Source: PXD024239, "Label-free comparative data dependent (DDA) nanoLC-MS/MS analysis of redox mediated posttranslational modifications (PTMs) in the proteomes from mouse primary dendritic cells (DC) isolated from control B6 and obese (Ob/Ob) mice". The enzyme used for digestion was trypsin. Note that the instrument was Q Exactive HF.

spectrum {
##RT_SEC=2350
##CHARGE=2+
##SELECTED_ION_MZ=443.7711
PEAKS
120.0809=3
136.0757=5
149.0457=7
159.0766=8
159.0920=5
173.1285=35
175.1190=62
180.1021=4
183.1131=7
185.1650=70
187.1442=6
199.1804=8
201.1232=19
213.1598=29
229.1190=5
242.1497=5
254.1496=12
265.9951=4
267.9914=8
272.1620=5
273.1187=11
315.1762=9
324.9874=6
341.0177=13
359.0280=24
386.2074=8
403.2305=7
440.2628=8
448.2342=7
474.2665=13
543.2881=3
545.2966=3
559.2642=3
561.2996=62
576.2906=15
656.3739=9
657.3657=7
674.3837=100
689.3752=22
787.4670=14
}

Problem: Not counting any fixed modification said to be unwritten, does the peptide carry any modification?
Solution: No reportable modification.

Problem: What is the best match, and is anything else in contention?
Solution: VLLSALDR
Probability: 99%
Lower-ranked matches: none

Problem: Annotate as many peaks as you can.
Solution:
175.1190,y1
403.2305,y3
474.2665,y4
561.2996,y5
674.3837,y6
787.4670,y7
213.1598,b2
273.1187,y2-NH3
386.2074,y3-NH3
543.2881,y5-H2O
656.3739,y6-H2O
185.1650,a2
159.0766,int(SA)
173.1285,int(LS-CO)
183.1131,int(LS-H2O)
201.1232,int(LS)
229.1190,int(LD)
254.1496,int(LSA-H2O)
272.1620,int(LSA)

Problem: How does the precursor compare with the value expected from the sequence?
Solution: Computed m/z 443.7715, giving -0.8 ppm error.

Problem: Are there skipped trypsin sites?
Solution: Missed sites: 0.